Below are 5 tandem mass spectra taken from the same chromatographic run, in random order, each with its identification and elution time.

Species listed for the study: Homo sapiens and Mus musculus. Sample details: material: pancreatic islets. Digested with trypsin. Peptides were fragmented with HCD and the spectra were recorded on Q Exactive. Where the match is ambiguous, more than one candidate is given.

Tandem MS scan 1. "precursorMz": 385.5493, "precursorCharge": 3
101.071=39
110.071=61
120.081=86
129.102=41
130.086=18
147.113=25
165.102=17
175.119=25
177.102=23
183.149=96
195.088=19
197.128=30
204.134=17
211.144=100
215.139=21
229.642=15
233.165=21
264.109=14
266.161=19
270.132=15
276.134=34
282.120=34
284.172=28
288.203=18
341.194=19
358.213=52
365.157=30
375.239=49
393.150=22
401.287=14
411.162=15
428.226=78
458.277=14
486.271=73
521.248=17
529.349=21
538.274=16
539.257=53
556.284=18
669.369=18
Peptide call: PLFQLQSGHK
Chance of being right: 99%
Identified fragments: 101.071 -> Q immonium, 110.071 -> H immonium, 120.081 -> F immonium, 129.102 -> y1-H2O, 130.086 -> y1-NH3, 147.113 -> y1, 183.149 -> a2, 195.088 -> internal GH, 211.144 -> b2, 264.109 -> internal SGH-H2O, 266.161 -> y2-H2O, 270.132 -> y5-NH3^2+, 276.134 -> internal FQ, 282.120 -> internal SGH, 284.172 -> y2, 341.194 -> y3, 358.213 -> b3, 428.226 -> y4, 458.277 -> a4, 486.271 -> b4, 538.274 -> y5-H2O, 539.257 -> y5-NH3, 556.284 -> y5, 669.369 -> y6
Recorded at 55.5 min

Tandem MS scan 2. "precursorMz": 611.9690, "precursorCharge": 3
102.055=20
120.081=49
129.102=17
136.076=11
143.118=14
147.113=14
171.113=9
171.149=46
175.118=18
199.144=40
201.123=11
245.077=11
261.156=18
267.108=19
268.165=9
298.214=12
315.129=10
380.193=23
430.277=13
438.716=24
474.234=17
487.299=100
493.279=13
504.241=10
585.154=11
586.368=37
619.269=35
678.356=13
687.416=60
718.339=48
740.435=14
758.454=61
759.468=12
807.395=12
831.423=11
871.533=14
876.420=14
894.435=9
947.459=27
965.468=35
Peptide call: VVVAENFDEIVN[Deamidated]NENK
Chance of being right: 90%
Other candidates: VVVAENFDEIVNN[Deamidated]ENK, probability 5%
The site of the modification is ambiguous.
Identified fragments, assuming the first: 102.055 -> E immonium, 120.081 -> F immonium, 129.102 -> y1-H2O, 147.113 -> y1, 171.149 -> a2, 199.144 -> b2, 261.156 -> y2, 298.214 -> b3, 315.129 -> internal AEN, 504.241 -> y4, 619.269 -> y5, 718.339 -> y6, 831.423 -> y7
Recorded at 81.4 min

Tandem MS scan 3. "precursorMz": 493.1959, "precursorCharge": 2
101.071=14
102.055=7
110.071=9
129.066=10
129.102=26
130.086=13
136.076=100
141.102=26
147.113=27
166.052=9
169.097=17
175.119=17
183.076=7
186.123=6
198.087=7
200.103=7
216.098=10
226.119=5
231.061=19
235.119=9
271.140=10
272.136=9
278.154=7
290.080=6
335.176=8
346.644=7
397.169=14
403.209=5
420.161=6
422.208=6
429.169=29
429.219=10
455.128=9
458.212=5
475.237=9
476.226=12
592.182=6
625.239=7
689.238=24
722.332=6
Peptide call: GAPAPHC[Carbamidomethyl]EM[Oxidation]
Chance of being right: 99%
Identified fragments: 101.071 -> a2, 102.055 -> E immonium, 110.071 -> H immonium, 129.066 -> b2, 166.052 -> y1, 226.119 -> b3, 397.169 -> y7-CH4SO^2+, 403.209 -> internal PAPH, 420.161 -> y7-H2O^2+, 429.169 -> y7^2+, 455.128 -> y3, 592.182 -> y4, 625.239 -> y5-CH4SO, 689.238 -> y5
Recorded at 14.8 min

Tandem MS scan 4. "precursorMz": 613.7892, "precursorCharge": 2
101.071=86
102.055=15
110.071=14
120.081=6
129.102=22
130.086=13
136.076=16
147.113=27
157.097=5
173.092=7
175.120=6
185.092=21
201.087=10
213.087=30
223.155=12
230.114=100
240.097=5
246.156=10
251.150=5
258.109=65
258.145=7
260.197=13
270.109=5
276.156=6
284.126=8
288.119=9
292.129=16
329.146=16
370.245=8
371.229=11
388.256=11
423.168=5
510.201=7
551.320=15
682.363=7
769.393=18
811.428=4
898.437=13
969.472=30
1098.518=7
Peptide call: [Carbamidomethyl]-AEAESMYQIK
Chance of being right: 85%
Other candidates: something unlisted, probability 15%
Identified fragments: 101.071 -> a1, 102.055 -> E immonium, 129.102 -> y1-H2O, 130.086 -> y1-NH3, 136.076 -> Y immonium, 147.113 -> y1, 173.092 -> internal EA-CO, 201.087 -> internal EA, 230.114 -> a2, 240.097 -> b2-H2O, 258.109 -> b2, 260.197 -> y2, 270.109 -> internal AES-H2O, 288.119 -> internal AES, 292.129 -> internal YQ, 329.146 -> b3, 370.245 -> y3-H2O, 371.229 -> y3-NH3, 388.256 -> y3, 423.168 -> internal MYQ, 510.201 -> internal SMYQ, 551.320 -> y4, 682.363 -> y5, 769.393 -> y6, 898.437 -> y7, 969.472 -> y8, 1098.518 -> y9
Recorded at 44.0 min

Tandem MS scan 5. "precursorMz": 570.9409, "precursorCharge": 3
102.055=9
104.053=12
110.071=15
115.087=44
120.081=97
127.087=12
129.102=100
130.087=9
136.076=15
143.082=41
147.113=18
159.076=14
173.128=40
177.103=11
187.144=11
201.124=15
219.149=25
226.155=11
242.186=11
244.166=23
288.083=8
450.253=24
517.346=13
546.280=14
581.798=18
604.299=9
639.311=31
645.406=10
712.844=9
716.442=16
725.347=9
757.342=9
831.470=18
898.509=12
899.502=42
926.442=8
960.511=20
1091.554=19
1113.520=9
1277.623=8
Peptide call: AASGFN[Deamidated]AMEDAQTLRK
Chance of being right: 99%
Identified fragments: 102.055 -> E immonium, 104.053 -> M immonium, 115.087 -> a2, 120.081 -> F immonium, 129.102 -> y1-H2O, 130.087 -> y1-NH3, 143.082 -> b2, 147.113 -> y1, 159.076 -> internal AS, 517.346 -> y4, 546.280 -> y9^2+, 581.798 -> y10^2+, 639.311 -> y11^2+, 645.406 -> y5, 712.844 -> y12^2+, 716.442 -> y6, 831.470 -> y7, 960.511 -> y8, 1091.554 -> y9, 1277.623 -> y11
Recorded at 51.7 min